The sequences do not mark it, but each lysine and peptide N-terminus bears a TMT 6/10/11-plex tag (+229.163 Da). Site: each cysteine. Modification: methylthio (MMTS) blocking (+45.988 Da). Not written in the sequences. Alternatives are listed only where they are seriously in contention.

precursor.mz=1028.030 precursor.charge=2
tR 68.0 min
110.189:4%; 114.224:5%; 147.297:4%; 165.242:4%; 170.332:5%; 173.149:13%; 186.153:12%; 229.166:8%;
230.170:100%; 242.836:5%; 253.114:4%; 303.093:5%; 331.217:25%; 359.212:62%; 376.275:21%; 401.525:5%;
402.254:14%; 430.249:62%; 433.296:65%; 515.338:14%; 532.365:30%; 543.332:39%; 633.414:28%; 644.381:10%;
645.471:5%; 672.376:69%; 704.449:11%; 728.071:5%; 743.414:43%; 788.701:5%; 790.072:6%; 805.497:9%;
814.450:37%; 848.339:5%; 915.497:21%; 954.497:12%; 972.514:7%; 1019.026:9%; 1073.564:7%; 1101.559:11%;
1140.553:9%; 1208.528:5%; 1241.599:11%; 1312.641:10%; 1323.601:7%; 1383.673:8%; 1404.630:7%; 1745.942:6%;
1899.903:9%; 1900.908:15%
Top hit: EALEAATGECTATVGK
Confidence in the match: 99%
Other candidates: -
Molecular formula: C80[13C]8H149N19[15N]2O30S2 | Calculated mass: 2054.0430 Da | Explained intensity: 84% | Observed mass: 2054.045 Da | Residues the ladder does not order: none
Fragment annotation: 376.275 [y1]; 433.296 [y2]; 532.365 [y3]; 633.414 [y4]; 704.449 [y5]; 805.497 [y6]; 954.497 [y7]; 1140.553 [y9]; 1241.599 [y10]; 1312.641 [y11]; 1383.673 [y12]; 359.212 [b1]; 430.249 [b2]; 543.332 [b3]; 672.376 [b4]; 743.414 [b5]; 814.450 [b6]; 915.497 [b7]; 972.514 [b8]; 1101.559 [b9]; 1404.630 [b12-H2O]; 331.217 [a1]; 402.254 [a2]; 515.338 [a3]; 644.381 [a4]; 1073.564 [a9]; 1019.026 [precursor-H2O++]; 230.170 [whole tag]

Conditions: The specimen is from Oryctolagus cuniculus. Sample details: strain: New Zealand White; material: left ventricular myocardium; tmt channels: daunorubicin-treated and saline control, 3 animals each. Enzymatic digestion was performed using trypsin. Which instrument and fragmentation? Q Exactive and HCD.